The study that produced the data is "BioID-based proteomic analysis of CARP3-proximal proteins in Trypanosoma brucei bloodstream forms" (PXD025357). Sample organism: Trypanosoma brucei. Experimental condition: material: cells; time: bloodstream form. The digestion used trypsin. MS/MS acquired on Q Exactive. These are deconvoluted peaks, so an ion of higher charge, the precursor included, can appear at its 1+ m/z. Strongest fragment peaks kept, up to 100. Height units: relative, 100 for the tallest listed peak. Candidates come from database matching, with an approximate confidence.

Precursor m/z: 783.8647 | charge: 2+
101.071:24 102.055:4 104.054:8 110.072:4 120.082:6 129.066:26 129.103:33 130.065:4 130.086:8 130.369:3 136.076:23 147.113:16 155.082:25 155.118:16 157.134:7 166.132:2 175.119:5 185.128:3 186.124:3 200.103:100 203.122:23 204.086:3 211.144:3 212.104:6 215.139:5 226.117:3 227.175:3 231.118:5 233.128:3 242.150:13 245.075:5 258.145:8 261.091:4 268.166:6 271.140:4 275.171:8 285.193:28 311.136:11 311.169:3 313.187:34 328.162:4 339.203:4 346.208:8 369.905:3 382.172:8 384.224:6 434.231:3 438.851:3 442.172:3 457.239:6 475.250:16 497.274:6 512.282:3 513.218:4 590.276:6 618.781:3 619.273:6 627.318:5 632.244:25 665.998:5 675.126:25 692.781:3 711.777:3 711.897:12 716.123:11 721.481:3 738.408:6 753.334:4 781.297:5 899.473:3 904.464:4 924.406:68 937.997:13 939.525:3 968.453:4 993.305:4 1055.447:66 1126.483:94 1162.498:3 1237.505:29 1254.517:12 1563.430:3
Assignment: GAALQAMGNYDEAQK, high, 99%
Elemental formula: C65H103N19O24S; Monoisotopic mass: 1565.7144 Da; Mass error: +0.3 ppm; Bonds covered: 12 of 14; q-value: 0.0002; Protein match: Stress-inducible protein STI1-like, putative (Tb10.70.2770, Q4FKQ3); Neutral mass: 1565.715 Da; Stretches of unproven order: G1-A2, G8-N9
Interpreted peaks: 101.071 [a2]; 102.055 [imm E]; 104.054 [imm M]; 129.066 [b2]; 129.103 [y1-18]; 130.086 [y1-17]; 136.076 [imm Y]; 147.113 [y1]; 157.134 [internal AL-28]; 185.128 [internal AL]; 200.103 [b3]; 242.150 [internal LQ]; 245.075 [internal DE]; 258.145 [y2-17]; 275.171 [y2]; 285.193 [a4]; 313.187 [b4]; 346.208 [y3]; 384.224 [internal AALQ]; 457.239 [y4-18]; 475.250 [y4]; 512.282 [b6]; 590.276 [y5]; 753.334 [y6]; 924.406 [y8]; 1055.447 [y9]; 1126.483 [y10]; 1237.505 [y11-17]